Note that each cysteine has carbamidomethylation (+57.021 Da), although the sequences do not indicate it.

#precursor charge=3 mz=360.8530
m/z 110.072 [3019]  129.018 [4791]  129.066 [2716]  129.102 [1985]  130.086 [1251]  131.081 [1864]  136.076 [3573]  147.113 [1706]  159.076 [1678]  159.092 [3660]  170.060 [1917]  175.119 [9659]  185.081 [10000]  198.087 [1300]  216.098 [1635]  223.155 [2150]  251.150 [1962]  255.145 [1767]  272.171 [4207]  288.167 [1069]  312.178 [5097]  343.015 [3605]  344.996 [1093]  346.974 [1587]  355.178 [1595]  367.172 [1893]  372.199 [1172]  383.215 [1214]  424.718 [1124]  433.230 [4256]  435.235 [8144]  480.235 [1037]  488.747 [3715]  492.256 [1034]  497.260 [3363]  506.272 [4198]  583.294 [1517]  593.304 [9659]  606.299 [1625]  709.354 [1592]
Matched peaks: {"Imm-H": 110.072, "Imm-W": 159.092, "y1": 175.119, "b2-H2O": 198.087, "b2": 216.098, "y2": 312.178, "y5++": 355.178, "b3": 372.199, "y6-NH3++": 424.718, "y6++": 433.230, "y7-NH3++": 488.747, "y7++": 497.260, "b5": 583.294, "y5": 709.354}
Ranked matches:
1. SQRPNWHR 99%
Modifications: none | Precursor error: -0.1 ppm | Explained intensity: 35% | Bond coverage: 6 of 7 | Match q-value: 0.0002 | Protein match: Vesicle trafficking protein Sec1 (A0A0F7SGT3) | Protein positions: 602-609 | Order not shown by the fragments: P4-N5

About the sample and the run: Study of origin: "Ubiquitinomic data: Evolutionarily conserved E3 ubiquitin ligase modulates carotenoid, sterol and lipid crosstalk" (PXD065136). Sample source (organism): Phaffia rhodozyma. The sample: strain: CBS 6938; genotype: wild type; material: cells; time: 12 h culture; extract: K-ε-GG ubiquitin remnant peptide enrichment. Cleaved with trypsin. Precursors were fragmented using HCD; instrument: Q Exactive HF-X.